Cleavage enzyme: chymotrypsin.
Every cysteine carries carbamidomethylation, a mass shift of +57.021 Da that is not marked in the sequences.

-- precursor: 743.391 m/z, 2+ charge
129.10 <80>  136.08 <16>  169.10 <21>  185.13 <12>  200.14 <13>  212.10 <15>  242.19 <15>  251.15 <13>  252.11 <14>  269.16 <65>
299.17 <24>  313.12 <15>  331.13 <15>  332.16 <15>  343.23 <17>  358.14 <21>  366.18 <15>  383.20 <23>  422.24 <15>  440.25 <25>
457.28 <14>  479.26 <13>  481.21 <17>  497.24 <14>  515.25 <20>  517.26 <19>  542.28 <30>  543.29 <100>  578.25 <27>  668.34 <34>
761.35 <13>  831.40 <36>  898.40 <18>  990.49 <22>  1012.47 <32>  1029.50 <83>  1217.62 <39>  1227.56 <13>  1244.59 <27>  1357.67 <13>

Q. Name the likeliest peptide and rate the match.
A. {"KLTNPTYGDLNHL": "99%"}

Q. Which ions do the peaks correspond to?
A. immonium Y = 136.08, internal-NP = 212.10, b2 = 242.19, y2-H2O = 251.15, internal-NH = 252.11, y2 = 269.16, b3 = 343.23, y3-NH3 = 366.18, y3 = 383.20, b4-NH3 = 440.25, b4 = 457.28, y4-NH3 = 479.26, y9²⁺ = 515.25, b10-H2O²⁺ = 543.29, y6 = 668.34, y7 = 831.40, b9 = 990.49, y9-NH3 = 1012.47, y9 = 1029.50, b11 = 1217.62, y11-NH3 = 1227.56, y11 = 1244.59, y12 = 1357.67